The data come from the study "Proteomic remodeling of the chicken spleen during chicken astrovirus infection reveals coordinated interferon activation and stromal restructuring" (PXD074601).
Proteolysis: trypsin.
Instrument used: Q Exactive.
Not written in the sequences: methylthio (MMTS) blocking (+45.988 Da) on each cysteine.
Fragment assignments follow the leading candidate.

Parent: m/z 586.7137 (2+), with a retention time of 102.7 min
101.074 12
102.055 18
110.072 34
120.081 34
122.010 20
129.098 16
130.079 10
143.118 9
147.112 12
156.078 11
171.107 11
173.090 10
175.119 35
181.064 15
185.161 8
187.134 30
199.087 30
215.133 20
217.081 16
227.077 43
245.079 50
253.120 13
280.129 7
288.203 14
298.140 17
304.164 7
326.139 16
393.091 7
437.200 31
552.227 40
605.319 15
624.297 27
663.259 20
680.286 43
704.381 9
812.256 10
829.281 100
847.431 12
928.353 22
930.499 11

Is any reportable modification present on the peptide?
No, there is none to report.

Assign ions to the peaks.
a1 (102.055), y1 (175.119), a2 (217.081), b2 (245.079), y2 (288.203), b3-H2O (326.139), int. CQD (393.091), y3 (437.200), y4 (552.227), y5-NH3 (663.259), y5 (680.286), y6-NH3 (812.256), y6 (829.281), y7 (928.353)

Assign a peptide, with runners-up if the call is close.
EDVCQDCIR (secure, 99%)

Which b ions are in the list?
b2.